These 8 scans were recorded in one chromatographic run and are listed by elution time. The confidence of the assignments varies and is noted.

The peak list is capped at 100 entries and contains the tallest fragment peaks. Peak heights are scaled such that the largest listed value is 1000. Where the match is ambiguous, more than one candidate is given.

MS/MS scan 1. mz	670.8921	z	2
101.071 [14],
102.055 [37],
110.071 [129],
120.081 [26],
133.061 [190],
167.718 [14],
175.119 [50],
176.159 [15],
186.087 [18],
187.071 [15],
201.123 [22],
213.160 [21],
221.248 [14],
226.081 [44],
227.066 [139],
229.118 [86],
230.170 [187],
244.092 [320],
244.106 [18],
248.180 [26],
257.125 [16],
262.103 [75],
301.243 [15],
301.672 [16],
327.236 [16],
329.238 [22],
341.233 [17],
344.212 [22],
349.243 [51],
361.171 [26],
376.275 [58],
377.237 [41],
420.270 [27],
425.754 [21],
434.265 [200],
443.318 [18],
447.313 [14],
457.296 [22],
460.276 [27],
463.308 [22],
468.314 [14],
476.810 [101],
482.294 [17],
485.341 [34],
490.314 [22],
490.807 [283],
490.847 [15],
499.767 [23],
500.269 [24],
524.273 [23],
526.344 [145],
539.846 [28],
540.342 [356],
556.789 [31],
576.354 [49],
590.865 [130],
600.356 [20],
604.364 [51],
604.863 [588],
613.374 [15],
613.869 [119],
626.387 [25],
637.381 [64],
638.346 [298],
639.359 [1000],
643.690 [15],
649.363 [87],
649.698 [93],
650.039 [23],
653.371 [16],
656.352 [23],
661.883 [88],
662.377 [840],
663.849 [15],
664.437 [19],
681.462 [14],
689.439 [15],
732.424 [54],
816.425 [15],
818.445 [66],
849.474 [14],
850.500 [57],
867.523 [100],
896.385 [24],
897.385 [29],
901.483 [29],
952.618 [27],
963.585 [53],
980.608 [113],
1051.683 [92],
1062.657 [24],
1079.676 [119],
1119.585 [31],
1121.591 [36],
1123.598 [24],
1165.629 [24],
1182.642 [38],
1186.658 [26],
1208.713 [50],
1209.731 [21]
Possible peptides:
1) [TMT6plex]-VRPVGELVEN (99%)
Annotation: 662.377 precursor-NH3++, 604.863 b9++, 540.342 b8++, 244.092 y2-H2O, 490.807 b7++, 434.265 b6++, 133.061 y1, 230.170 tag ion, 1079.676 b8, 980.608 b7, 867.523 b6, 1051.683 a8, 661.883 precursor-H2O++, 229.118 internal VE, 262.103 y2, 850.500 b6-NH3, 963.585 b7-NH3, 1208.713 b9, 102.055 imm. E, 485.341 b2, 952.618 a7, 361.171 y3, 1062.657 b8-NH3, 201.123 internal VE-CO, 329.238 b1, 213.160 internal LV, 425.754 b6-NH3++, 664.437 b4-NH3, 482.294 b7-NH3++, 187.071 internal GE, 301.243 a1, 681.462 b4, 468.314 b2-NH3

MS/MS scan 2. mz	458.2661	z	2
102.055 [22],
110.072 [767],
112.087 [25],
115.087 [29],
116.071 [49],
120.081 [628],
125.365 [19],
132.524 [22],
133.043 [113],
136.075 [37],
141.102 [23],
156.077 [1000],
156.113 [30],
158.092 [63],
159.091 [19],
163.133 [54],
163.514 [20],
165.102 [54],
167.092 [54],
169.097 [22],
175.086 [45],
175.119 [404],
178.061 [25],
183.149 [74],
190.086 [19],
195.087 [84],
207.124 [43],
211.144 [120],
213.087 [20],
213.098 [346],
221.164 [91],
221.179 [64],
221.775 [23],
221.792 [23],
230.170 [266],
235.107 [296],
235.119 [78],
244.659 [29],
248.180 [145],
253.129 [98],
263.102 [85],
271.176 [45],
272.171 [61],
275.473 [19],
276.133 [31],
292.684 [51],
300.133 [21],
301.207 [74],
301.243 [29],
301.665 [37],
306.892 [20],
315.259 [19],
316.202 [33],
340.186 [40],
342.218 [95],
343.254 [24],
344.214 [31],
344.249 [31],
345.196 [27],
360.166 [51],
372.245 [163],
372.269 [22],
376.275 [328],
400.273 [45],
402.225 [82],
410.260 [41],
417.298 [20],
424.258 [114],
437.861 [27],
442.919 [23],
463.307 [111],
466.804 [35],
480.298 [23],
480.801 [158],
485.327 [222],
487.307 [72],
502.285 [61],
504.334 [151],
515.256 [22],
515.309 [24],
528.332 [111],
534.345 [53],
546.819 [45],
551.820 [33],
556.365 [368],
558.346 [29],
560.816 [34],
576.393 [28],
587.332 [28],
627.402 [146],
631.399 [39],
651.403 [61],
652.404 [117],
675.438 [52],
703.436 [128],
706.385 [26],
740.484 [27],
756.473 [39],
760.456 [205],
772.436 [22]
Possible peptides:
1) [TMT6plex]-AALAFGH (98%)
Annotation: 156.077 y1, 110.072 imm. H, 120.081 imm. F, 556.365 b4, 213.098 y2, 230.170 tag ion, 485.327 b3, 760.456 b6, 372.245 b2, 703.436 b5, 195.087 y2-H2O, 301.207 b1, 675.438 a5, 360.166 y3, 276.133 internal AFG, 344.249 a2

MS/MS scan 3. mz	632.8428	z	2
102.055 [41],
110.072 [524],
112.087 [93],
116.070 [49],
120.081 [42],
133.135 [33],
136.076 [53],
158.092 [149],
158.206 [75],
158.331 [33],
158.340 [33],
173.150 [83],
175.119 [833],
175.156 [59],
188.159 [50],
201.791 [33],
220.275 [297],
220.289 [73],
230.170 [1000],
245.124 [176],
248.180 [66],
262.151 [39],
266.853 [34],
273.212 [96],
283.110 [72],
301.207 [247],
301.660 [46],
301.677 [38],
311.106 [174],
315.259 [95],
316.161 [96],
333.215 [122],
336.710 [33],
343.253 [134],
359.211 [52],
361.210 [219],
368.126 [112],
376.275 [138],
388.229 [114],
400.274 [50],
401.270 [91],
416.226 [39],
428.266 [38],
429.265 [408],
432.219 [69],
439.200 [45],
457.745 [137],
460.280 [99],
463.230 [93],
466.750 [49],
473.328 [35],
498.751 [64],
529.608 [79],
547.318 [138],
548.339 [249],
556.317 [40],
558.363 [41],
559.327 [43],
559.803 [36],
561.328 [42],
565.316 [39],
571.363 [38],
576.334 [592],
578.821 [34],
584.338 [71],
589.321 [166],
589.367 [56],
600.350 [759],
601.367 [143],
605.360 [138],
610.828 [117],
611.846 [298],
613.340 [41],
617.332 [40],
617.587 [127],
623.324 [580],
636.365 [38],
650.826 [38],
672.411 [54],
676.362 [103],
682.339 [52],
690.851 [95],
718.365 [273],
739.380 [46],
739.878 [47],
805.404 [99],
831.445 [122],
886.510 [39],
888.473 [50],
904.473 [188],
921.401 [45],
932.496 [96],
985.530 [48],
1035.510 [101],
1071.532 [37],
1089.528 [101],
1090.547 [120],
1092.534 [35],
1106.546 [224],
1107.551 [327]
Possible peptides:
1) [TMT6plex]-MVEELTASR (99%)
Annotation: 230.170 tag ion, 175.119 y1, 718.365 b4, 361.210 b1, 904.473 y8, 245.124 y2-NH3, 589.321 b3, 158.092 y1-NH3, 547.318 y5, 333.215 a1, 831.445 b5, 676.362 y6, 460.280 b2, 805.404 y7, 932.496 b6, 316.161 y3-NH3, 112.087 imm. R-NH3, 985.530 b7-H2O, 561.328 a3, 102.055 imm. E, 416.226 y4-H2O, 262.151 y2

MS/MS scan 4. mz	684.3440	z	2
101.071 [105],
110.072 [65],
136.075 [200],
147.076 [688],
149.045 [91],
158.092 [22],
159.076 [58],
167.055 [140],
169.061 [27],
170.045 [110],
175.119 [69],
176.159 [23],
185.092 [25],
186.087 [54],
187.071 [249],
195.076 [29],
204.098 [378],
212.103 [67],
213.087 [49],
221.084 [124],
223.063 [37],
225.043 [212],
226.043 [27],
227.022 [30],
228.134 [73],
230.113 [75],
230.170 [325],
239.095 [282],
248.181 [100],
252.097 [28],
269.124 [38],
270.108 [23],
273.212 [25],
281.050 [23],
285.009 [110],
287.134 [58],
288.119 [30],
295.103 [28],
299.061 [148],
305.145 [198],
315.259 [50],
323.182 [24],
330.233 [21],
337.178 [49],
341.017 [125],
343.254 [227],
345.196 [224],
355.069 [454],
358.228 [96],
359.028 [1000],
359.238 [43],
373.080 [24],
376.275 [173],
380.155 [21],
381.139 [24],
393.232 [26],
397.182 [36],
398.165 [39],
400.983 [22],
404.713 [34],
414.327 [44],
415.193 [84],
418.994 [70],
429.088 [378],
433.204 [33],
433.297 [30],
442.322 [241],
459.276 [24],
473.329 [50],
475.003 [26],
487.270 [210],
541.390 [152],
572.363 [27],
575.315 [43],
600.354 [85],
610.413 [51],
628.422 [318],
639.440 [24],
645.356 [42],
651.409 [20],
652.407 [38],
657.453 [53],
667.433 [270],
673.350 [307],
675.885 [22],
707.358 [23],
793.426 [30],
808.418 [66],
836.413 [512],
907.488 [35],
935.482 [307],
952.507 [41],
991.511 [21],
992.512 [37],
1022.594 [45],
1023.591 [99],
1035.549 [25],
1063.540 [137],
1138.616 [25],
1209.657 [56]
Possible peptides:
1) [TMT6plex]-QEWYVQTGQ (99%)
Annotation: 147.076 y1, 836.413 b4, 204.098 y2, 230.170 tag ion, 673.350 b3, 935.482 b5, 187.071 y2-NH3, 487.270 b2, 136.075 imm. Y, 305.145 y3, 1063.540 b6, 101.071 imm. Q, 358.228 b1, 415.193 y4-H2O, 808.418 a4, 287.134 y3-H2O, 186.087 y2-H2O, 645.356 a3, 907.488 a5, 433.204 y4, 288.119 y3-NH3, 1035.549 a6, 459.276 a2, 330.233 a1

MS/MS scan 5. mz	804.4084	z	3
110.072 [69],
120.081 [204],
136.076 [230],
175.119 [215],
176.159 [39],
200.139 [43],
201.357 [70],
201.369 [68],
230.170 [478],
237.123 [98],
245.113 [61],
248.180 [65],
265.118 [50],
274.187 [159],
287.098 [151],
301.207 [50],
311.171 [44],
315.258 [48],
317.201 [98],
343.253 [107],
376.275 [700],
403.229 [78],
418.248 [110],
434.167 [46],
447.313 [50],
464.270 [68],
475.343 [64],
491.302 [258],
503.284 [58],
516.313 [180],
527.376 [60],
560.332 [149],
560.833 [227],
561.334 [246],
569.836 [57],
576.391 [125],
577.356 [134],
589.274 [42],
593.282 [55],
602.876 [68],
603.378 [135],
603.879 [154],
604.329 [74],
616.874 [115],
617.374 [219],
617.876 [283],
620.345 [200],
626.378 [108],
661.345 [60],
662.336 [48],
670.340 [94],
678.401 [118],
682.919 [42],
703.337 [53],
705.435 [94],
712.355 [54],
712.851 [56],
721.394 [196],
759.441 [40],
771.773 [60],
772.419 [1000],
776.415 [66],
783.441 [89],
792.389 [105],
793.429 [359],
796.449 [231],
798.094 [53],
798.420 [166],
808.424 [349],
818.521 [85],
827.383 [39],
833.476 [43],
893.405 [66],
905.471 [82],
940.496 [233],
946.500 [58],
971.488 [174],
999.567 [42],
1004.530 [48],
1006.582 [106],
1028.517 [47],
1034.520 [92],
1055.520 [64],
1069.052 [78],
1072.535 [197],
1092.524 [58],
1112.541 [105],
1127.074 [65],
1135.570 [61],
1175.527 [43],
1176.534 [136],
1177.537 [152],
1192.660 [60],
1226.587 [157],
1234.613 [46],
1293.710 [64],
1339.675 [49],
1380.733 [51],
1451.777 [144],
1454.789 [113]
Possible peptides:
1) [TMT6plex]-AYLTDFN[Deamidated]GNITYSTEDK[TMT6plex] (98%)
Annotation: 376.275 y1, 230.170 tag ion, 793.429 b5, 808.424 y5, 491.302 y2, 940.496 b6, 136.076 imm. Y, 120.081 imm. F, 620.345 y3, 1072.535 y7, 721.394 y4, 971.488 y6, 1226.587 b9, 287.098 internal N[Deamidated]GN, 577.356 b3, 678.401 b4, 1112.541 b8, 464.270 b2, 1055.520 b7, 301.207 b1, 1339.675 b10, 434.167 internal FN[Deamidated]GN

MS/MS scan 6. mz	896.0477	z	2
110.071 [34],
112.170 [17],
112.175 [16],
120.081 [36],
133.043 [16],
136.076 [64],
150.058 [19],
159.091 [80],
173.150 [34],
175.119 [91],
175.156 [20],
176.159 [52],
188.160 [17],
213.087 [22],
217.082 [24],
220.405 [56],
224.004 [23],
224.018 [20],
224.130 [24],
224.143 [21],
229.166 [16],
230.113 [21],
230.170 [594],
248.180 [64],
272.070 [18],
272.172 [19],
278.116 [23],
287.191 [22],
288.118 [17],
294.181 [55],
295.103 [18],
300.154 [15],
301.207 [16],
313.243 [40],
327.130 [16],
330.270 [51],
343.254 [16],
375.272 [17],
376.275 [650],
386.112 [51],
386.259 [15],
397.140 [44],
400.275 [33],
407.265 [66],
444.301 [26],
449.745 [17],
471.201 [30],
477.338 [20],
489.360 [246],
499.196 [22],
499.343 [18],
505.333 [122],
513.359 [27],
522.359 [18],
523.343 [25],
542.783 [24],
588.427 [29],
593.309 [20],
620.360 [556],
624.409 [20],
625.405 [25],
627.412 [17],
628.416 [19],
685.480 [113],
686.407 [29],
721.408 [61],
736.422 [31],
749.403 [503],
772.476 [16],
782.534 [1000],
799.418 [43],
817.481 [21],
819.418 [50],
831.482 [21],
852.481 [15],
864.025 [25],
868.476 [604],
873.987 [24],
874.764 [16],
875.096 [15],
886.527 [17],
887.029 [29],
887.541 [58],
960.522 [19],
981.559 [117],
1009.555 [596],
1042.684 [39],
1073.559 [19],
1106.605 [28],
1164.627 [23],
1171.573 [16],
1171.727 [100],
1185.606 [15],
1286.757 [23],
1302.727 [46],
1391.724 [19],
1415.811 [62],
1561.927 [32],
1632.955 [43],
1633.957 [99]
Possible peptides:
1) K[TMT6plex]FDEFLPPVIK[TMT6plex] (95%)
Annotation: 782.534 y5, 376.275 y1, 1009.555 b6, 230.170 tag ion, 620.360 b3, 749.403 b4, 489.360 y2, 505.333 b2, 981.559 a6, 685.480 y4, 1171.727 y8, 407.265 internal LPPV, 1415.811 b10, 721.408 a4, 294.181 internal PPV, 330.270 a1, 1302.727 b9, 1042.684 y7, 120.081 imm. F, 588.427 y3, 1106.605 b7, 1286.757 y9, 477.338 a2

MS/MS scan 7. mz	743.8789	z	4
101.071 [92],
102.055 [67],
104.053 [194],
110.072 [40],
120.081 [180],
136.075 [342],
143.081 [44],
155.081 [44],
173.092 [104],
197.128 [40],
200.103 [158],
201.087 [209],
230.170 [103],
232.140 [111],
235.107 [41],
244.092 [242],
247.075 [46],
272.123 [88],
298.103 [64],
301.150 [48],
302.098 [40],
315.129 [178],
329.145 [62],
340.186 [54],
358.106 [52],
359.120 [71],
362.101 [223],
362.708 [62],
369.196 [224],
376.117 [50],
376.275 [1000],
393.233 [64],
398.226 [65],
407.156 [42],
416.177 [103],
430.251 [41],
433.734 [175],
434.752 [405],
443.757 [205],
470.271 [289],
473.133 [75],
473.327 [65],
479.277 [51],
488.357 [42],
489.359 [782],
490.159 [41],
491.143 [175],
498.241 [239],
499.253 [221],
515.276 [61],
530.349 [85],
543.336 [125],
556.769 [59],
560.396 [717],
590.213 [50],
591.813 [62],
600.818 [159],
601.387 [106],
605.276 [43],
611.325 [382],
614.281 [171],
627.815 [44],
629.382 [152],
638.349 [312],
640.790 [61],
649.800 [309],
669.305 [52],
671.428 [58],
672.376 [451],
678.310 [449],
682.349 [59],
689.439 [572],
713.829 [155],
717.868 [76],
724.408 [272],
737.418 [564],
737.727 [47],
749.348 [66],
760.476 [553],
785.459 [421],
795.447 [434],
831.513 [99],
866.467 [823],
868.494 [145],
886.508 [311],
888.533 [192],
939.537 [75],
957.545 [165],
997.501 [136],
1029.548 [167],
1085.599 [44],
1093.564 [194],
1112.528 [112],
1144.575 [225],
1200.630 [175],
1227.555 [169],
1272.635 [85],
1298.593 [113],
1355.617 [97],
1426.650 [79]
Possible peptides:
1) [TMT6plex]-TYGEHREALELTAQDYAAILEHGR (80%)
2) anything else (20%)
Annotation: 795.447 y7, 611.325 y5, 136.075 imm. Y, 724.408 y6, 498.241 y4, 1144.575 y10, 369.196 y3, 1029.548 y9, 232.140 y2, 230.170 tag ion, 101.071 imm. Q, 1272.635 y11, 102.055 imm. E, 398.226 y7++, 362.708 y6++, 515.276 y9++, 627.815 y11-H2O++, 110.072 imm. H

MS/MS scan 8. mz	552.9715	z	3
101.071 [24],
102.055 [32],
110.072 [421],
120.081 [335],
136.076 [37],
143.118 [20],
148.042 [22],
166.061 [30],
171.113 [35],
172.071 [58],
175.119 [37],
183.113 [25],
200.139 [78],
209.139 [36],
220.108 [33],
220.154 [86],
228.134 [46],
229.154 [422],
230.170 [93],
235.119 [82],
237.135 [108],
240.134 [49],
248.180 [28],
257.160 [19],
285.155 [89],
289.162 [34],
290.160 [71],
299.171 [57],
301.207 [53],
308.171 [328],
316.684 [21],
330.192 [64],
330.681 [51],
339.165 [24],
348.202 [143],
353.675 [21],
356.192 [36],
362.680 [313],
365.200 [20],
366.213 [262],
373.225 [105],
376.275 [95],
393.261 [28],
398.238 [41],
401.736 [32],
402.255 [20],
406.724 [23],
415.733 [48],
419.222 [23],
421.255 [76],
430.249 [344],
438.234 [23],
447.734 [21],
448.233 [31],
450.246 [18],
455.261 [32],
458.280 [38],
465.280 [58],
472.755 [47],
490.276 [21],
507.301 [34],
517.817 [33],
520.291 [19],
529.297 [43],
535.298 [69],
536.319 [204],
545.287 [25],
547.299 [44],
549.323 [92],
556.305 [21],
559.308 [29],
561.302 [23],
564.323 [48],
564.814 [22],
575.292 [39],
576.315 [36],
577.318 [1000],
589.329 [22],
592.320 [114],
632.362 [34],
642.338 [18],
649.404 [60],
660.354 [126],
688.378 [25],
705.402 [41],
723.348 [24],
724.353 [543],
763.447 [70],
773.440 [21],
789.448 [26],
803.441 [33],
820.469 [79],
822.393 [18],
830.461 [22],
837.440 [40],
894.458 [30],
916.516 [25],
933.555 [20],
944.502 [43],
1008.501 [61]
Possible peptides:
1) [TMT6plex]-AEFM[Oxidation]LGNIAVHPL (99%)
Annotation: 577.318 b3, 724.353 b4, 229.154 y2, 110.072 imm. H, 430.249 b2, 120.081 imm. F, 308.171 internal AVH, 366.213 y3, 536.319 y5, 348.202 y3-H2O, 660.354 b4-CH4SO, 237.135 internal VH, 230.170 tag ion, 549.323 a3, 285.155 internal LGN, 235.119 internal HP, 820.469 y8, 200.139 internal NI-CO, 421.255 internal IAVH, 763.447 y7, 1008.501 b7, 649.404 y6, 172.071 internal GN, 465.280 y4, 299.171 internal NIA, 301.207 b1, 228.134 internal NI, 547.299 precursor-NH3+++, 944.502 b7-CH4SO, 398.238 internal LGNI, 837.440 b5, 209.139 internal VH-CO, 356.192 internal GNIA, 171.113 internal LG, 803.441 y8-NH3, 102.055 imm. E, 894.458 b6, 559.308 b3-H2O, 916.516 y9-NH3, 830.461 b6-CH4SO, 773.440 b5-CH4SO, 402.255 a2, 933.555 y9, 143.118 internal LG-CO

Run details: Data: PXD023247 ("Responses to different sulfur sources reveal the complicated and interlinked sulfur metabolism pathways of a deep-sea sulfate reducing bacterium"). The sample derives from Oceanidesulfovibrio marinus. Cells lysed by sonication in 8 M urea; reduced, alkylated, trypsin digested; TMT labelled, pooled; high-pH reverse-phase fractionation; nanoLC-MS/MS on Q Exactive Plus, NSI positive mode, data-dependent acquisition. Experimental condition: run type: fraction series; strain: CS1; material: cells. The digesting enzyme was trypsin. Run on Q Exactive Plus, fragmented with HCD.